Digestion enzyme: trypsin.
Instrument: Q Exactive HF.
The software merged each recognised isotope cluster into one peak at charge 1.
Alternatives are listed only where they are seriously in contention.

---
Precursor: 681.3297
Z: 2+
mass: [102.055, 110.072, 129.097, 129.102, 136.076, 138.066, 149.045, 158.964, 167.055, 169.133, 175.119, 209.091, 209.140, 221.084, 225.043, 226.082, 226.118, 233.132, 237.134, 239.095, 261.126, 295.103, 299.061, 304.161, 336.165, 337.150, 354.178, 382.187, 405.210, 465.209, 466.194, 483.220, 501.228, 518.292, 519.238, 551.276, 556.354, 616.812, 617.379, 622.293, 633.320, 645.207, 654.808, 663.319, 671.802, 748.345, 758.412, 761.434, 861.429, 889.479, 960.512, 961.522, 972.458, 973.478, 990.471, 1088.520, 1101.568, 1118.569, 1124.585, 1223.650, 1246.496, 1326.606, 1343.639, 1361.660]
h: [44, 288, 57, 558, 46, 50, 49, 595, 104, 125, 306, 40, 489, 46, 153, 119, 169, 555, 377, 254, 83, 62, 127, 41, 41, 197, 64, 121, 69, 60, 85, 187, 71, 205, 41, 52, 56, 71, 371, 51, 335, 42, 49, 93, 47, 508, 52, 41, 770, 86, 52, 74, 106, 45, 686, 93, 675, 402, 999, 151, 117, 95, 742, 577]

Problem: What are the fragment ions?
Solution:
y1 175.119
y2 304.161
y3 405.210
y4 518.292
y5 633.320
y6 748.345
y7 861.429
y8 990.471
y9 1118.569
y10^2 616.812
b4 501.228
y8-18 972.458
y9-17^2 551.276
b2-18 226.082
b3-18 354.178
b4-18 483.220
a1 102.055
precursor 1361.660

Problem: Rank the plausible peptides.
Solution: ENKELDDLTER [0.99]

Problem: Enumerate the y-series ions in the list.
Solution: y1, y2, y3, y4, y5, y6, y7, y8, y9 and y10.

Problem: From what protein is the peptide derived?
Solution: Peptide/opine/nickel ABC uptake transporter, substrate-binding protein (NCAV_0776, A0A2K5AQR5), residues 302 to 312.

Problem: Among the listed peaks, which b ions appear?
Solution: b4.

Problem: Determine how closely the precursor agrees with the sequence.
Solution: The theoretical value, m/z 681.3308, yields a relative error of -1.6 ppm.